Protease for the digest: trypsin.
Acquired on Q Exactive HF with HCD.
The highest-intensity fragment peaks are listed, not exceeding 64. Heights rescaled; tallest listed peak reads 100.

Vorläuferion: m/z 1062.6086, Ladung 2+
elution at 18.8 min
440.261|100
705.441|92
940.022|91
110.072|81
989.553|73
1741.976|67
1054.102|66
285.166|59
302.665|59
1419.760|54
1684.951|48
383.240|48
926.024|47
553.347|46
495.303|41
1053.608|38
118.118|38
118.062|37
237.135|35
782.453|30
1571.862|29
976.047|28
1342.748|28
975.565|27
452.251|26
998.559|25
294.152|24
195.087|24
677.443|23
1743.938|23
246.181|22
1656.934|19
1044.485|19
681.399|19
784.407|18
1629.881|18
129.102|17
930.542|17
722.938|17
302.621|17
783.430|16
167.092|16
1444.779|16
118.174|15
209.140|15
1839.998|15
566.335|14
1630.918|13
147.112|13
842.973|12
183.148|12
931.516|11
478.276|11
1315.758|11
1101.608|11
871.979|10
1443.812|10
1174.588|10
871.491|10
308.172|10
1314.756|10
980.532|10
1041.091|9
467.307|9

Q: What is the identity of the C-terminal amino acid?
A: K = lysine.

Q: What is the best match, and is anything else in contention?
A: AGRPIPIPGAGNQITQLGHVK
Confidence in the match: 99%

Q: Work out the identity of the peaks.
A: imm H = 110.072, y1-H2O = 129.102, y1 = 147.112, internal GH-CO = 167.092, internal GH = 195.087, internal HV-CO = 209.140, internal HV = 237.135, y2 = 246.181, b3 = 285.166, internal LGH = 308.172, y3 = 383.240, y4 = 440.261, a5 = 467.307, b5-NH3 = 478.276, b5 = 495.303, y5 = 553.347, a7 = 677.443, y6 = 681.399, b7 = 705.441, y7 = 782.453, b17(2+) = 842.973, b18(2+) = 871.491, b10 = 930.542, b19-NH3(2+) = 931.516, b19(2+) = 940.022, b20-H2O(2+) = 980.532, b20(2+) = 989.553, y19(2+) = 998.559, precursor-H2O(2+) = 1053.608, precursor-NH3(2+) = 1054.102, b12 = 1101.608, a14 = 1314.756, a14 M+1 = 1315.758, b14 = 1342.748, y14 = 1419.760, b15 = 1443.812, b16 = 1571.862, y16 = 1629.881, b17 = 1684.951, b18 = 1741.976

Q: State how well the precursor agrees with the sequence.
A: The deviation from the calculated m/z of 1062.6055 is +3.0 ppm.